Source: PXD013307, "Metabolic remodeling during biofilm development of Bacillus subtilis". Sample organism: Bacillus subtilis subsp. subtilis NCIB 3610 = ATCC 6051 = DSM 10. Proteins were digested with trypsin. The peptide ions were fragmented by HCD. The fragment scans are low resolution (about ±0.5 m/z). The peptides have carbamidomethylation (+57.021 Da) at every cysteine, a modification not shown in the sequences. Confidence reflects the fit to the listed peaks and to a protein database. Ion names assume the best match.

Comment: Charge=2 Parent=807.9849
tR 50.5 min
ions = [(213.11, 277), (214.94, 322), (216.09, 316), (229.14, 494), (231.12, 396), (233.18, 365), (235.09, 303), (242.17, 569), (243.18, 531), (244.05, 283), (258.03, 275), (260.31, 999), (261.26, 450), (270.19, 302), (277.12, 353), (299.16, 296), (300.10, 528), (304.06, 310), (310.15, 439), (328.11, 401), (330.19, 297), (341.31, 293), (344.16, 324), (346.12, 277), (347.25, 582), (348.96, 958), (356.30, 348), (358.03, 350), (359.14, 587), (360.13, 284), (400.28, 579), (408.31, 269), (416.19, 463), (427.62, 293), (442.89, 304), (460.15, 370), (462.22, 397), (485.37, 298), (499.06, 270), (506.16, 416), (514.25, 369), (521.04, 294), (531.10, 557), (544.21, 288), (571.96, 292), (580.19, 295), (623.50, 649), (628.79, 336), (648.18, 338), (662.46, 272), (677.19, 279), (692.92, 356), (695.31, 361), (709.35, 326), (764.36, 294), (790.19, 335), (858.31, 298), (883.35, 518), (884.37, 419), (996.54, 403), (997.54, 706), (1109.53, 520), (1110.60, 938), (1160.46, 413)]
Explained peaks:
- y2+, 260.31
- y3+, 359.14
- y4+, 506.16
- b3+, 270.19
- b8+, 883.35
- b9+, 996.54
- b10+, 1109.53
- a3+ or y2-H2O+, 242.17
- a4+ or y3-H2O+, 341.31
First choice: AVVVNREDLLFVLK [secure]
Explained intensity: 18% | Backbone bonds with an ion: 6 of 13 | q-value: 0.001 | From protein: Putative 2-hydroxyacid dehydrogenase YoaD (yoaD, O34815) | Position in protein: 252-265 | Species: Bacillus subtilis